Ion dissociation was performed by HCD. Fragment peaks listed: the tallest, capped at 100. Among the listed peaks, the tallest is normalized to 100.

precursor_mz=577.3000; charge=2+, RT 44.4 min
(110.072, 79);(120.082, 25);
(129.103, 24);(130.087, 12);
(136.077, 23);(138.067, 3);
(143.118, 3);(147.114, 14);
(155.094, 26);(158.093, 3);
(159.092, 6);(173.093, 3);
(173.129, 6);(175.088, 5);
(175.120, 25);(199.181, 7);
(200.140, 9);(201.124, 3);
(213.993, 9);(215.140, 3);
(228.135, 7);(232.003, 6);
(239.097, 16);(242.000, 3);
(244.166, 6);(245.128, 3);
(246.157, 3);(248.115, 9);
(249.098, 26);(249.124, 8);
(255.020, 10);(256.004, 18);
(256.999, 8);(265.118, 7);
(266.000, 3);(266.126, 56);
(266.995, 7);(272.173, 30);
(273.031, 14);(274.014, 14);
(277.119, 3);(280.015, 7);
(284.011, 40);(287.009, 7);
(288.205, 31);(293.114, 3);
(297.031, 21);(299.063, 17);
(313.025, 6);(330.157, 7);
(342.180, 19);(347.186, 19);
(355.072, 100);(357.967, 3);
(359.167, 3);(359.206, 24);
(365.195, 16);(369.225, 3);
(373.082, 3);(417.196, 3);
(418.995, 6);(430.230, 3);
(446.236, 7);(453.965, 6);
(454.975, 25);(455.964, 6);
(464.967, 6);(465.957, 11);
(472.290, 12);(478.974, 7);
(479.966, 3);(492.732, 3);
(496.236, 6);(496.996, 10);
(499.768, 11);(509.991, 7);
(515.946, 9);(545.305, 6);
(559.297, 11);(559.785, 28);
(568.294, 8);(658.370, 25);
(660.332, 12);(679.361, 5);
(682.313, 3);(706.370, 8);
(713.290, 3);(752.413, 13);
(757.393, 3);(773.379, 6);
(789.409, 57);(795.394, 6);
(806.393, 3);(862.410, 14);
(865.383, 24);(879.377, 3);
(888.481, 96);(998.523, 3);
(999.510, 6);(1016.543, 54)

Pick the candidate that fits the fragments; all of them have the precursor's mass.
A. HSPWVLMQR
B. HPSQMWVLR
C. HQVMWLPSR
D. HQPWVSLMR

Candidate C.

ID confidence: probable, 90%
What each peak is: y1 (175.12); y3 (359.21); y4 (472.29); y5 (658.37); y6 (789.41); y7 (888.48); y8 (1016.54); b2 (266.13); b3 (365.20); b4 (496.24); b5 (682.31); b6 (795.39); y1-NH3 (158.09); y2-NH3 (245.13); y3-NH3 (342.18); y4-NH3++ (228.14); y8-H2O (998.52); y8-NH3 (999.51); y8-H2O++ (499.77); b2-H2O (248.12); b2-NH3 (249.10); b3-H2O (347.19); prec-H2O++ (568.29); int(VMW) (417.20); immonium H (110.07); immonium W (159.09)